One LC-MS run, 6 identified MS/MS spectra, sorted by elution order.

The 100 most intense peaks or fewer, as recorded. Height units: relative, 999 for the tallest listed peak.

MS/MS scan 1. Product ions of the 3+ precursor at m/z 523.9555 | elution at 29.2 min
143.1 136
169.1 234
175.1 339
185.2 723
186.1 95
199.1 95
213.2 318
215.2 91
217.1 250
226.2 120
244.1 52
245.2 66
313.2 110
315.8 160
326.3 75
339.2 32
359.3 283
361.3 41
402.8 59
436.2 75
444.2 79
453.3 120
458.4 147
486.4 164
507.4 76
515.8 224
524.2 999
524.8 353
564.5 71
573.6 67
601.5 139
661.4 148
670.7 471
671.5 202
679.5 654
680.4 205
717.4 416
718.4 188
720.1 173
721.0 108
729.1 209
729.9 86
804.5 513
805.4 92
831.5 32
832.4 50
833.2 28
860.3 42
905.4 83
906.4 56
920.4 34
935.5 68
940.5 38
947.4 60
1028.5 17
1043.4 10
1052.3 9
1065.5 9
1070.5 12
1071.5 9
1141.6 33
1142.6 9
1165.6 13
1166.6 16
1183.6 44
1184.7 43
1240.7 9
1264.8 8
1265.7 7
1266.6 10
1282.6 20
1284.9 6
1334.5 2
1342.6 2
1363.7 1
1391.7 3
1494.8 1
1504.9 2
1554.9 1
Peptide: IVLVDDRECPVRR, 90%
Annotation: y(1) = 175.1 | a(2) = 185.2 | b(2) = 213.2 | y(2)-H2O = 313.2 | y(5)²⁺ = 315.8 | b(3) = 326.3 | y(11)³⁺ = 453.3 | y(7)²⁺ = 458.4 | y(12)³⁺ = 486.4 | y(8)²⁺ = 515.8 | y(9)-H2O²⁺ = 564.5 | y(9)²⁺ = 573.6 | y(11)²⁺ = 679.5 | y(12)-H2O²⁺ = 720.1 | y(12)²⁺ = 729.1 | b(8) = 940.5

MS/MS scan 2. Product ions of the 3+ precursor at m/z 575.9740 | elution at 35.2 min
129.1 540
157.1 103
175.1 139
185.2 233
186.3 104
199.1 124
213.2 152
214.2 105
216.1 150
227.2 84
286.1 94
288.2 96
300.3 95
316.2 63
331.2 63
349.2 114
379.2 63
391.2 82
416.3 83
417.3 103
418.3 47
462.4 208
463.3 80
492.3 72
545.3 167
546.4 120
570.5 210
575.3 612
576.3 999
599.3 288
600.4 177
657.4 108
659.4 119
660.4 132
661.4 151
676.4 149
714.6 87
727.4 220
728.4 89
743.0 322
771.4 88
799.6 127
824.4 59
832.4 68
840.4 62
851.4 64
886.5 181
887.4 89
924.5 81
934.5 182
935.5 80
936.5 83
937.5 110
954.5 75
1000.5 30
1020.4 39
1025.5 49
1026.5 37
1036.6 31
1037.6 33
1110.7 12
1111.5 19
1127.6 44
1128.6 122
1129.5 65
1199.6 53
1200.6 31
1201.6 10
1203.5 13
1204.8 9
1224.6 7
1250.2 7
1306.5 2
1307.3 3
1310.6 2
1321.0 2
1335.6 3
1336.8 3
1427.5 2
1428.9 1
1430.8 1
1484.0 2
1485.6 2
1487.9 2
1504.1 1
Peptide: KIGDLACANIQHLSSR, 90%
Annotation: y(1)-H2O = 157.1 | y(1) = 175.1 | y(3)-H2O = 331.2 | y(3) = 349.2 | y(4) = 462.4 | y(4) M+1 = 463.3 | y(5) = 599.3 | y(13)²⁺ = 714.6 | y(6) = 727.4 | y(6) M+1 = 728.4 | y(14)²⁺ = 743.0 | y(15)²⁺ = 799.6 | y(7) = 840.4 | b(9) = 886.5 | b(9) M+1 = 887.4 | y(8)-H2O = 936.5 | y(8)-NH3 = 937.5 | y(8) = 954.5 | y(9) = 1025.5 | y(9) M+1 = 1026.5 | y(10)-NH3 = 1111.5 | b(11) = 1127.6 | y(10) = 1128.6 | y(10) M+1 = 1129.5 | y(11) = 1199.6 | y(11) M+1 = 1200.6

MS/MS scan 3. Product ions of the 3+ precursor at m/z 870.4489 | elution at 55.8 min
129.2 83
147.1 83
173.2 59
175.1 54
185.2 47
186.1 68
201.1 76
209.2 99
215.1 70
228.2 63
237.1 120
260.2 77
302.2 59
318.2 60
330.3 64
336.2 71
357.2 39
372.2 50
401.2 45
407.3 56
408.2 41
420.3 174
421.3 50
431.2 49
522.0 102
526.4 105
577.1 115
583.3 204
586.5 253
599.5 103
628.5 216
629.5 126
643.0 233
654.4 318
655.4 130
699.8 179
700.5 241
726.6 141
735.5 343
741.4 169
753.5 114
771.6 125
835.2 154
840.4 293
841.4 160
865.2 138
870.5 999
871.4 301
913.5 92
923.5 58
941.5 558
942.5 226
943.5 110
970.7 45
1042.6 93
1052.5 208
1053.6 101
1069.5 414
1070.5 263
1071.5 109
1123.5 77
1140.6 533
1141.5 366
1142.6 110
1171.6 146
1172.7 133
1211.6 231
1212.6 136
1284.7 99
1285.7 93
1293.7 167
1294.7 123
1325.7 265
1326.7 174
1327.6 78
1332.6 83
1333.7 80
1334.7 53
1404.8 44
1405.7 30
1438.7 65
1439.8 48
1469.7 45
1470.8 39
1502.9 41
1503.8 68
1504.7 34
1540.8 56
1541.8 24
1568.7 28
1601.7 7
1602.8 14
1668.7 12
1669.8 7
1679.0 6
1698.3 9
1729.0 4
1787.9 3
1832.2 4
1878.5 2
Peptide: ERDKVLTAEELNAAQTSVAYGCIK, 90%
Annotation: y(1)-H2O = 129.2 | y(1) = 147.1 | b(3)²⁺ = 201.1 | y(2) = 260.2 | b(3) = 401.2 | y(4) = 420.3 | y(4) M+1 = 421.3 | b(9)²⁺ = 522.0 | y(5) = 583.3 | b(10)²⁺ = 586.5 | b(11)²⁺ = 643.0 | y(6) = 654.4 | y(6) M+1 = 655.4 | b(12)²⁺ = 699.8 | b(13)-H2O²⁺ = 726.6 | b(13)²⁺ = 735.5 | b(6) = 741.4 | y(7) = 753.5 | b(15)²⁺ = 835.2 | y(8) = 840.4 | y(8) M+1 = 841.4 | b(8) = 913.5 | y(9)-H2O = 923.5 | y(9) = 941.5 | y(9) M+1 = 942.5 | b(9) = 1042.6 | y(10)-NH3 = 1052.5 | y(10)-NH3 M+1 = 1053.6 | y(10) = 1069.5 | y(10) M+1 = 1070.5 | y(11)-NH3 = 1123.5 | y(11) = 1140.6 | y(11) M+1 = 1141.5 | b(10) = 1171.6 | b(10) M+1 = 1172.7 | y(12) = 1211.6 | y(12) M+1 = 1212.6 | b(11) = 1284.7 | b(11) M+1 = 1285.7 | y(13) = 1325.7 | y(13) M+1 = 1326.7 | y(14) = 1438.7 | y(14) M+1 = 1439.8 | b(13) = 1469.7 | b(13) M+1 = 1470.8 | b(14) = 1540.8 | b(14) M+1 = 1541.8 | b(15) = 1668.7 | b(15) M+1 = 1669.8

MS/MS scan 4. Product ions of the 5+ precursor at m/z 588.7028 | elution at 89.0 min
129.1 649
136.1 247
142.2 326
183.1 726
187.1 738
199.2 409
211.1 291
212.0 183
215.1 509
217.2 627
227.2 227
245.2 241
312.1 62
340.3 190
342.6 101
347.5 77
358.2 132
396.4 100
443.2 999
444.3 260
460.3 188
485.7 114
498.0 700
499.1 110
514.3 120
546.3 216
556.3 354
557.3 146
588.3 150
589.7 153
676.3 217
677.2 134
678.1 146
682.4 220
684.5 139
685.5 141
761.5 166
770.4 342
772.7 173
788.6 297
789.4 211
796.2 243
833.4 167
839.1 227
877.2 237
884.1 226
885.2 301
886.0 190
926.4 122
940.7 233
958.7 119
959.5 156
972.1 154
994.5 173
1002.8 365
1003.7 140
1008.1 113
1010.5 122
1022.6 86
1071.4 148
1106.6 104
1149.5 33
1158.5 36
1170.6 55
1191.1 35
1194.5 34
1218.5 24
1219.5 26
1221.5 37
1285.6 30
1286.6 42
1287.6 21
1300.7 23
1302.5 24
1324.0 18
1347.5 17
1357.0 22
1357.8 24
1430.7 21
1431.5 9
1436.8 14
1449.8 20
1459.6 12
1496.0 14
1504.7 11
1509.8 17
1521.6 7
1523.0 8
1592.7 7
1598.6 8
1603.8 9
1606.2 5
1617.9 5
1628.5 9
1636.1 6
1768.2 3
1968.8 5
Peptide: LTPLEACAHSFFDELRDPNVKLPNGR, 90%
Annotation: a(2) = 187.1 | b(2) = 215.1 | b(3) = 312.1 | y(4) = 443.2 | y(4) M+1 = 444.3 | y(9)²⁺ = 498.0 | y(5) = 556.3 | y(5) M+1 = 557.3 | y(6) = 684.5 | y(20)³⁺ or b(14)-H2O²⁺ = 772.7 | y(21)³⁺ = 796.2 | y(22)³⁺ = 839.1 | y(15)²⁺ = 885.2 | y(16)²⁺ = 959.5 | y(9) = 994.5 | y(17)²⁺ = 1002.8 | y(18)²⁺ = 1071.4 | y(19)²⁺ = 1106.6 | y(20)²⁺ = 1158.5 | b(11) = 1170.6

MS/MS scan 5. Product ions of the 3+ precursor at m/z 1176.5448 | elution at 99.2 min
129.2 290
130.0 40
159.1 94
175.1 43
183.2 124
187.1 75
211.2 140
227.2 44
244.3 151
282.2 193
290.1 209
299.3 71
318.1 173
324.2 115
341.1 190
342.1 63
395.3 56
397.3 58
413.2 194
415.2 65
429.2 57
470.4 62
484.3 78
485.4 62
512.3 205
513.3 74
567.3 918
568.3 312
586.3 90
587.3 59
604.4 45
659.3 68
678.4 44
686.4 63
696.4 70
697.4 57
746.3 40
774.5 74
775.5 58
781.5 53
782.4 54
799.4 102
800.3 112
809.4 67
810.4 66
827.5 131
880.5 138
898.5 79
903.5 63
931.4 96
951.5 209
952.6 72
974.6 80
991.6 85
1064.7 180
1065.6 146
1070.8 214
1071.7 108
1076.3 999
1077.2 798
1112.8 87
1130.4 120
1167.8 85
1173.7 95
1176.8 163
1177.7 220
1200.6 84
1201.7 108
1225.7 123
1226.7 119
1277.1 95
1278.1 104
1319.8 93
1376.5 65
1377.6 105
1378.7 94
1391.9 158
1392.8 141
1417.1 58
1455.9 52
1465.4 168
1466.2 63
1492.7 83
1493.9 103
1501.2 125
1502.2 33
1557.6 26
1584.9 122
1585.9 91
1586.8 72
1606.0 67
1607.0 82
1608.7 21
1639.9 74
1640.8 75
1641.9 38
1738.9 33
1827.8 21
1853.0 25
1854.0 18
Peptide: MWPLAFGSGMGLGMAYSNCQHDFQAPYLLHGK, 90%
Annotation: y(1)-H2O = 129.2 | imm. W = 159.1 | y(2)-NH3 = 187.1 | a(2) = 290.1 | b(2) = 318.1 | y(3)-NH3 = 324.2 | y(3) = 341.1 | b(3)-H2O = 397.3 | b(3) = 415.2 | y(5) = 567.3 | y(5) M+1 = 568.3 | b(6) = 746.3 | y(7)-H2O = 809.4 | y(7) = 827.5 | y(8)-H2O or y(24)³⁺ = 880.5 | y(8) = 898.5 | y(30)³⁺ = 1070.8 | y(10) = 1173.7 | y(22)²⁺ = 1225.7 | y(24)²⁺ = 1319.8 | y(26)²⁺ = 1391.9 | y(27)²⁺ = 1465.4 | y(30)²⁺ = 1606.0 | y(14)-NH3 = 1639.9 | y(14)-NH3 M+1 = 1640.8

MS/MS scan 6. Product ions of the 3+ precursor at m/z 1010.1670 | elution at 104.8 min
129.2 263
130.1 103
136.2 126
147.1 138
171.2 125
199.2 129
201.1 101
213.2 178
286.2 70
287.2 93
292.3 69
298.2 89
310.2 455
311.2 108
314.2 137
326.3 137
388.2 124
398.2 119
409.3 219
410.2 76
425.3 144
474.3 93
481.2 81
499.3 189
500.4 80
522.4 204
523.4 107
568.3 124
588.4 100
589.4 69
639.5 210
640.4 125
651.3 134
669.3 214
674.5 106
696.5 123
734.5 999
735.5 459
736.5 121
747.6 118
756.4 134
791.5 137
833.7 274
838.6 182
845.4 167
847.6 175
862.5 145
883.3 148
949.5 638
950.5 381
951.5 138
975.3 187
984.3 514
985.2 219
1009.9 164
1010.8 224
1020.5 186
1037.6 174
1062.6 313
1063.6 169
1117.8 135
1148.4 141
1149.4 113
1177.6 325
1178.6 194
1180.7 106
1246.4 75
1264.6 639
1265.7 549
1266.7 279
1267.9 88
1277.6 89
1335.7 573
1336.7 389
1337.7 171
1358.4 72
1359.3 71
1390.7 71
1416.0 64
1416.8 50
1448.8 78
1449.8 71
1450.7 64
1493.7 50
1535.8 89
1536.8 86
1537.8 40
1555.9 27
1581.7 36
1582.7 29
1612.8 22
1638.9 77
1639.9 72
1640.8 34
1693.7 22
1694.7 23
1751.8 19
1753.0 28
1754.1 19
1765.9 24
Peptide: TPDGQGLSTYKELCSLASDLSQPDLVYK, 90%
Annotation: y(1)-H2O = 129.2 | imm. Y = 136.2 | y(1) = 147.1 | a(2) = 171.2 | b(2) = 199.2 | a(3) = 286.2 | y(2)-H2O = 292.3 | y(2) = 310.2 | b(3) = 314.2 | y(3) = 409.3 | y(3) M+1 = 410.2 | b(5)-H2O = 481.2 | b(5) = 499.3 | b(5) M+1 = 500.4 | y(4) = 522.4 | b(12)²⁺ = 639.5 | b(7)-H2O = 651.3 | b(7) = 669.3 | y(6) = 734.5 | y(6) M+1 = 735.5 | b(14)²⁺ = 747.6 | b(8) = 756.4 | y(7)-NH3 = 845.4 | b(16)²⁺ = 847.6 | y(7) = 862.5 | b(17)²⁺ = 883.3 | y(8) = 949.5 | y(8) M+1 = 950.5 | b(19)²⁺ = 984.3 | b(10) = 1020.5 | y(9) = 1062.6 | y(9) M+1 = 1063.6 | b(22)²⁺ or b(11) = 1148.4 | y(10) = 1177.6 | y(10) M+1 = 1178.6 | y(21)²⁺ = 1180.7 | y(11) = 1264.6 | b(12) = 1277.6 | y(12) = 1335.7 | y(12) M+1 = 1336.7 | y(25)²⁺ = 1358.4 | b(13) = 1390.7 | y(26)²⁺ = 1416.0 | y(13) = 1448.8 | y(13) M+1 = 1449.8 | b(14) = 1493.7 | y(14) = 1535.8 | y(14) M+1 = 1536.8 | y(15) = 1638.9 | y(15) M+1 = 1639.9 | b(16) = 1693.7 | b(16) M+1 = 1694.7 | y(16) = 1751.8

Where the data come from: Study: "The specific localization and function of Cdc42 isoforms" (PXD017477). organism=Homo sapiens. The study asks whether the two splice isoforms of CDC42, the ubiquitous (CDC42u) and the brain isoform (CDC42b), bind different partners. GFP-tagged constitutively active forms of each isoform, and a GFP-only control, were expressed in HEK cells and pulled down with GFP-Trap beads. Co-precipitated proteins were identified by LC-MS/MS with 4 replicates per condition. Recorded for this sample: strain: HEK; material: cell lysate; extract: GFP-Trap immunoprecipitation, on-bead trypsin/LysC digest; time: 2 days after transfection. The sample was digested using trypsin. Fragmentation by HCD; spectra measured on Orbitrap Fusion. Low-resolution MS/MS; allow 0.5 m/z on fragment masses.